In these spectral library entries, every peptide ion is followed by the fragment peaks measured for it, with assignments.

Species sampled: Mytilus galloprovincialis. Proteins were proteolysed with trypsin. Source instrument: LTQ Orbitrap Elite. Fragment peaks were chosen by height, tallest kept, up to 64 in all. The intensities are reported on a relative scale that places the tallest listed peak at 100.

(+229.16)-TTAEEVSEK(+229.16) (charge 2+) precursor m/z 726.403
102.0547 6 E immonium
136.0753 8
142.4950 5
155.5818 5
158.0924 7
173.1494 7
175.1187 12
186.1530 4
188.1594 4
222.7386 5
230.1697 43 tag ion
237.8473 4
243.1654 4
251.2475 100
255.2608 77
257.2550 58
257.2675 6
259.2739 29
261.2784 91
288.0768 4
303.2225 10 a1
303.6194 4
376.2742 15 y1
378.1734 4
388.9070 5
414.7034 5
415.8706 4
429.2643 9
439.9056 4
445.7706 5
456.9944 6
481.0972 7
495.5790 5
505.3179 9 y2
505.6454 5
510.3441 4
532.1254 5
549.9394 5
592.3495 14 y3
603.6103 6
604.3492 8 a4
632.3408 12 b4
691.4176 9 y4
761.3845 24 b5
764.1957 6
776.0452 6
820.4579 14 y5
832.4603 6 a6
860.4510 7 b6
911.0869 6
943.6567 7
949.5031 9 y6
969.4734 9
1020.5375 10 y7
1053.7058 7
1088.5286 7
1121.5735 7 y8
1175.1394 7
1222.6238 13
1292.6049 16
1293.6353 17
1294.6416 24
1296.6669 30
1321.1990 7
Chance of being right: 0.99

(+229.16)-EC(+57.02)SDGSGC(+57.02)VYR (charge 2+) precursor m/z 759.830
112.0869 3 R-NH3 immonium
115.0870 3
133.0429 13 C(cam) immonium
136.0756 18 Y immonium
137.4468 3
158.0925 10 y1-NH3
175.1190 27 y1
186.1538 3
188.1601 5
206.0927 6
230.1704 27 tag ion
232.1119 4
251.2478 75
253.2415 69
253.2546 4
257.2549 46
261.2684 75
321.1555 16 y2-NH3
331.2183 16 a1
338.1831 6 y2
359.2128 15 b1
362.1139 4 GSGC(+57.02) internal
420.2244 4 y3-NH3
437.2494 5 y3
491.2477 5 a2
519.2433 5 b2
546.1622 3
580.2552 3 y4-NH3
606.2762 3 b3
624.2906 5
637.2706 3 y5-NH3
654.3004 5 y5
701.4886 3
721.3023 38 b4
741.3372 3 y6
776.2679 3
778.3246 12 b5
798.3566 92 y7
865.3535 15 b6
896.1506 4
904.3539 3
913.3839 7 y8
922.3797 40 b7
991.3928 15
1000.4136 12 y9
1054.4171 33 a8
1082.4056 47 b8
1153.4788 12 a9
1160.4440 44 y10
1168.5280 3
1181.4692 10 b9
1241.8870 4
1273.5164 8
1278.3477 5
1286.8909 4
1289.4949 13
1290.4788 7
1331.5167 6
1343.4978 23
1346.5215 7
1347.5100 7
1360.5238 100
1363.5316 96
1428.4973 4
Chance of being right: 0.99

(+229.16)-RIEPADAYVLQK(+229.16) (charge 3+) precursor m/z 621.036
110.0708 37
136.0756 79 Y immonium
173.1488 7
175.1182 15
230.1696 74 tag ion
235.1432 9
248.1794 6
251.2472 98
255.2605 89
257.2548 80
257.2669 10
259.2738 66
261.2683 100
301.2434 24
329.2379 11
334.1738 7 AYV internal
376.2747 49 y1
381.7798 6
482.3260 6 b2-NH3
487.3049 13 y2-NH3
504.3339 44 y2
518.7755 8
527.8911 6
561.3490 6
583.3819 6
589.3208 8
601.3951 6
609.3337 6
611.3672 10 b3-NH3
615.0056 7
617.4186 74 y3
628.3978 9 b3
629.6515 7
676.3508 16
716.4834 30 y4
740.4498 9
752.7722 7
757.4425 7
814.5011 8
881.3746 10
894.4810 32 b6-NH3
897.4764 7
911.5150 91 b6
913.5084 55
917.4626 9
982.5522 59 b7
1059.3458 7
1061.4927 11
1082.6060 8
1083.6033 24
1117.6207 41 a8
1145.6041 40 b8
1216.6691 16 y9-NH3
1256.9840 7
1259.6191 7
1268.1731 10
1293.2977 9
1329.7712 10
1344.0837 10
1446.7393 9
1688.6827 12
1696.7251 9
1860.6003 10
2030.0598 16
Chance of being right: 0.99

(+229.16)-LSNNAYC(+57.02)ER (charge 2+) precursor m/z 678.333
110.0707 4
116.0705 5
133.0426 6 C(cam) immonium
136.0754 19 Y immonium
158.0921 6 y1-NH3
175.1184 25 y1
181.0960 4
188.1593 5
229.0914 4
230.1695 56 tag ion
247.7201 4
253.2414 73
255.2472 5
255.2605 82
257.2549 60
261.2683 67
269.1230 4
290.0794 5
304.1618 4 y2
315.2583 12 a1
343.2530 11 b1
370.1355 4
400.0235 4
402.2894 8 a2
421.9183 4
429.0867 6
430.2833 5 b2
447.1634 10 y3-NH3
464.1225 4
464.1910 5 y3
464.2851 4
483.2164 4
544.3256 12 b3
574.9295 4
574.9816 4
578.5087 5
583.2997 14
603.6149 4
627.2511 5 y4
630.3748 13 a4
658.3719 30 b4
684.3838 4
698.2921 8 y5
701.4133 15 a5
729.4086 38 b5
786.3878 23
812.3289 7 y6
822.3239 5
864.4768 10
926.3693 11 y7
1013.4056 44 y8
1052.4916 7 b7
1055.7441 5
1062.9150 5
1126.4851 18
1180.5004 12
1183.4962 11
1197.5234 51
1199.5333 100
1210.1353 6
1236.0668 6
1257.9910 6
1258.5352 6
1353.7615 8
Chance of being right: 0.99

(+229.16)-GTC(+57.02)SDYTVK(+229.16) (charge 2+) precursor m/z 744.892
136.0757 3 Y immonium
144.5006 2
146.7050 2
173.1500 2
175.1188 2
175.1569 2
186.1529 3
188.1598 5
230.1704 40 tag ion
251.2478 71
253.2541 3
257.2550 100
259.1977 4 a1
261.2685 98
281.1819 2
287.1920 6 b1
305.2882 2
306.0974 2
329.8672 2
360.2450 5 a2
363.4755 2
376.2753 22 y1
388.2400 6 b2
416.0319 3
456.3494 2
475.3420 9 y2
520.2758 5 a3
528.2208 3
548.2710 5 b3
573.3749 3
576.3908 9 y3
580.8353 2
584.0737 2
607.3074 5 a4
609.9866 2
616.3712 3
633.7172 3
635.3026 4 b4
652.1027 3
696.1410 3
739.4525 19 y4
750.3286 48 b5
785.9662 3
854.4814 5 y5
885.3972 8 a6
913.3905 14 b6
941.1193 4
986.4483 7 a7
993.4609 3
996.4230 5 b7-H2O
1014.4360 18 b7
1086.5125 6
1113.5060 9 b8
1131.5149 4
1180.5391 4
1259.6200 11
1285.9182 4
1313.6312 9
1330.6615 17
1331.6523 67
1333.6582 7
1334.6520 11
1395.6417 4
1399.3184 3
Chance of being right: 0.99

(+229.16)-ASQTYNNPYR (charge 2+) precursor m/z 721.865
105.2656 4
136.0754 17 Y immonium
175.1185 16 y1
214.6154 4
230.1694 41 tag ion
233.1273 10
243.1052 5
251.2466 68
255.2604 47
257.2542 53
261.1229 4
261.2677 52
273.2115 8 a1
301.2062 8 b1
304.6545 5
315.8611 4
321.1547 12 y2-NH3
329.2377 9
355.8577 5
357.8015 4
388.2381 9 b2
406.6322 5
414.6706 5
418.2084 18 y3-NH3
432.9895 5
435.2336 11 y3
444.5499 5
452.4366 4
460.5994 4
505.7618 6
516.2979 17 b3
532.2491 13 y4-NH3
549.2774 7 y4
589.3472 9 a4
599.3307 6 b4-H2O
617.3427 21 b4
644.3932 9
776.0018 6
780.4080 9 b5
845.2444 6
866.4511 7 a6
894.4553 21 b6
898.4762 6
911.6887 8
919.7628 6
927.4258 9 y7
991.4653 9 b7-NH3
1007.0376 7
1008.4882 15 b7
1020.0836 7
1023.9158 7
1056.3053 7
1102.0707 7
1142.5256 22 y9
1213.5411 12
1268.5654 12
1276.3423 8
1279.3848 9
1284.5859 15
1285.5959 100
1288.6011 62
1394.5281 8
1400.5492 8
1437.5457 8
Chance of being right: 0.99